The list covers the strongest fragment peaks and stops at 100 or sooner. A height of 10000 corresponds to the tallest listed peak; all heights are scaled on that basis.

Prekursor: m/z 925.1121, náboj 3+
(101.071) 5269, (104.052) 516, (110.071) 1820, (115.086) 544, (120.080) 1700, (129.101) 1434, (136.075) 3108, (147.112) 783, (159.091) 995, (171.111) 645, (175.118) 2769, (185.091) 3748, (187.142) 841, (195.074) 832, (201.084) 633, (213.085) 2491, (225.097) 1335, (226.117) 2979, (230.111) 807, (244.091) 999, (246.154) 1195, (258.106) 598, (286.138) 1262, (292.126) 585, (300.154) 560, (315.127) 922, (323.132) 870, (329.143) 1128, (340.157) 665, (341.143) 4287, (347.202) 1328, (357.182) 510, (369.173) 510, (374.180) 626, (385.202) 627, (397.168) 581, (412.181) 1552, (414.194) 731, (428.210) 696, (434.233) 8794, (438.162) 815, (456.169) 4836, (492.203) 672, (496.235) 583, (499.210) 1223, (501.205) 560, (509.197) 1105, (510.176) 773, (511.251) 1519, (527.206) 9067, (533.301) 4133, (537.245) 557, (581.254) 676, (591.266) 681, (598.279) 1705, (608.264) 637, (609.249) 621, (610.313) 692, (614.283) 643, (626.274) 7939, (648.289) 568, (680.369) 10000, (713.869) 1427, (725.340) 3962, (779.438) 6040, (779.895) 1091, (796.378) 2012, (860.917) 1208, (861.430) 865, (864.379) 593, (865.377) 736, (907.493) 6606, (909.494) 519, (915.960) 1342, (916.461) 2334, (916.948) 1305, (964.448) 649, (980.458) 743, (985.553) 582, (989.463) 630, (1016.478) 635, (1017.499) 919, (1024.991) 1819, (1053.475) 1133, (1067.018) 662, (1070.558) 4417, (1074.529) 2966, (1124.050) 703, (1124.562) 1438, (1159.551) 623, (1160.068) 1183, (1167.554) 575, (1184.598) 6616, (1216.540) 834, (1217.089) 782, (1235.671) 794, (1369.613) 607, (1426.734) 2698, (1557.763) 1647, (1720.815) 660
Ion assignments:
175.118  y1+
246.154  y2+
347.202  y3+
434.233  y4+
533.301  y5+
680.369  y6+
779.438  y7+
907.493  y8+
1070.558  y9+
1184.598  y10+
1426.734  y11+
713.869  y11++
1557.763  y12+
860.917  y13++
989.463  y15++
1024.991  y16++
1074.529  y17++
1124.050  y18++
1217.089  y20++
213.085  b2+
341.143  b3+
456.169  b4+
527.206  b5+
626.274  b6+
725.340  b7+
796.378  b8+
1053.475  b10+
1216.540  b11+
980.458  y15-H2O++
1016.478  y16-NH3++
195.074  b2-H2O+
323.132  b3-H2O+
438.162  b4-H2O+
509.197  b5-H2O+
510.176  b5-NH3+
608.264  b6-H2O+
609.249  b6-NH3+
185.091  a2+
499.210  a5+
598.279  a6+
171.111  internal-AV
201.084  internal-AE
226.117  internal-PQ
230.111  internal-EQ-CO
244.091  internal-QD
258.106  internal-EQ
286.138  internal-DAV
292.126  internal-QY
300.154  internal-VAE
315.127  internal-QDA
329.143  internal-AEQ
374.180  internal-MK(gg)
385.202  internal-DAVV
412.181  internal-PQDA
414.194  internal-QDAV
428.210  internal-VAEQ
492.203  internal-AEQY
511.251  internal-PQDAV
537.245  internal-YMK(gg)
610.313  internal-PQDAVV
101.071  imm. Q
104.052  imm. M
120.080  imm. F
136.075  imm. Y
What it could be:
1. DPQDAVVAEQYMK(gg)NYQVFVSTAR (99%)
Mods: a diglycine remnant of ubiquitin on K13
Calculated monoisotopic mass: 2772.3177 Da
Mass error: -1.2 ppm
Explained intensity: 82%
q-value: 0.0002
Precursor neutral mass: 2772.314 Da
Order taken from the database: D1-P2, E9-Q10

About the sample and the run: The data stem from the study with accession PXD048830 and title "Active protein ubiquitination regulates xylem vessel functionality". The sample was prepared from Arabidopsis thaliana. Arabidopsis seedlings carrying inducible VND7-VP16-GR, vector control, and seiv6 or seiv9 suppressor mutants were treated with dexamethasone or DMSO for 6 h. Ubiquitinated peptides were enriched and profiled to see how VND7 induction changes ubiquitination and how seiv mutations disturb it. Experimental condition: material: seedling; treatment: dexamethasone (DEX); dose: 10 uM; time: 6 h; medium: Murashige and Skoog medium; extract: ubiquitin remnant (K-ε-GG) peptide immunoprecipitation. The enzyme used for digestion was trypsin. The spectra come from Q Exactive Plus, and fragmentation was by HCD.